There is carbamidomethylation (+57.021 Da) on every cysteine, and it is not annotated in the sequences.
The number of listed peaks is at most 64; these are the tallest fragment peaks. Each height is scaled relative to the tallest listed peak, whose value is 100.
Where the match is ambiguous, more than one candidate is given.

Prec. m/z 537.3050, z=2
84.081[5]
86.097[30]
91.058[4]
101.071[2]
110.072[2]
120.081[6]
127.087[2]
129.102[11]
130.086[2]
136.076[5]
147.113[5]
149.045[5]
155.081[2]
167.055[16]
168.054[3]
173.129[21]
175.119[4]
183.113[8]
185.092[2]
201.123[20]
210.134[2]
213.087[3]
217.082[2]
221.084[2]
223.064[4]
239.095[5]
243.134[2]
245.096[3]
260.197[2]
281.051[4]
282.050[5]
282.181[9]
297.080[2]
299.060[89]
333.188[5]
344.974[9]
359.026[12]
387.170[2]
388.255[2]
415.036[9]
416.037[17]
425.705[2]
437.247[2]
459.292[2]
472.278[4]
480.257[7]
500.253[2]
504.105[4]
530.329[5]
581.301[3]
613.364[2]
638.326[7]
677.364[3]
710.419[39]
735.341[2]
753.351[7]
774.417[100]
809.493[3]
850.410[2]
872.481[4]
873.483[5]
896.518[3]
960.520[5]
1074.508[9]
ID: ISVPM[Oxidation]AALGAK (0.99)
Precursor mass error: +0.4 ppm; Matched intensity: 51%; Bond coverage: 8 of 10; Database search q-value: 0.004; Protein match: Ammonia monooxygenase subunit A (amoA, A0A2I7UGI1); Position in protein: 191-201; Organism: Candidatus Nitrosocaldus; Observed mass: 1072.595 Da
Annotated peaks: 84.081 = immonium K-NH3, 86.097 = immonium L/I, 129.102 = y(1)-H2O, 130.086 = y(1)-NH3, 147.113 = y(1), 173.129 = a(2), 183.113 = b(2)-H2O, 201.123 = b(2), 282.181 = b(3)-H2O, 387.170 = int. PM[Oxidation]AA, 388.255 = y(4), 437.247 = y(9) 2+, 459.292 = y(5), 500.253 = int. PM[Oxidation]AAL, 530.329 = y(6), 613.364 = y(7)-CH4SO, 677.364 = y(7), 710.419 = y(8)-CH4SO, 774.417 = y(8), 809.493 = y(9)-CH4SO, 873.483 = y(9), 896.518 = y(10)-CH4SO, 960.520 = y(10)

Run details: The sample was taken from Candidatus Nitrosocaldus cavascurensis. The sample: material: cell membrane fraction; medium: freshwater medium with 1 mM ammonium chloride and 1 mM pyruvate; setting: bioreactor batch culture at 68 °C, pH 7.0; extract: n-dodecyl-beta-D-maltoside solubilized membrane proteins, blue-native PAGE gel bands. The proteins were cleaved with trypsin. What were the spectra measured on? Q Exactive HF. Note that fragments of known charge are reported as if singly charged.